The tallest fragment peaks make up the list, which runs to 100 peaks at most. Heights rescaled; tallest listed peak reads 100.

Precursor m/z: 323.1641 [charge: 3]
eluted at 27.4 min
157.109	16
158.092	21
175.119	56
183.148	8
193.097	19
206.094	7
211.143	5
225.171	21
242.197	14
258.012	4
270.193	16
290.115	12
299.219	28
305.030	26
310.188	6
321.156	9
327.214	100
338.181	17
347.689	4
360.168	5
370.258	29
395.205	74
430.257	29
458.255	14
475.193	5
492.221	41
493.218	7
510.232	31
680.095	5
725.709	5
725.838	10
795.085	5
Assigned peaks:
327.214 → b3
395.205 → y3
175.119 → y1
492.221 → y4-H2O
510.232 → y4
430.257 → a4
299.219 → a3
158.092 → y1-NH3
338.181 → y2
157.109 → y1-H2O
270.193 → b2
458.255 → b4
242.197 → a2
321.156 → y2-NH3
310.188 → b3-NH3
First choice: RLGMDGYR (99%)
PTMs: none | Molecular formula: C40H66N14O12S | Theoretical neutral mass: 966.4705 Da | Error: -0.1 ppm | Share of listed intensity explained: 73% | Cleavages seen: 6 of 7 | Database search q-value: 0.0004 | Protein match: Lysozyme C (LYZ, P61626) | Taxon: Homo sapiens | Residues whose order the peaks leave open: R1-L2

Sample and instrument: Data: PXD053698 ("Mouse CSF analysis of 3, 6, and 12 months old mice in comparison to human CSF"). Species listed for the study: Homo sapiens and Mus musculus. Conditions of this sample: clinical group: no history of neurological disease; material: cerebrospinal fluid. The protein sample was treated with trypsin for digestion. Instrument used: Q Exactive. Fragmentation used: HCD.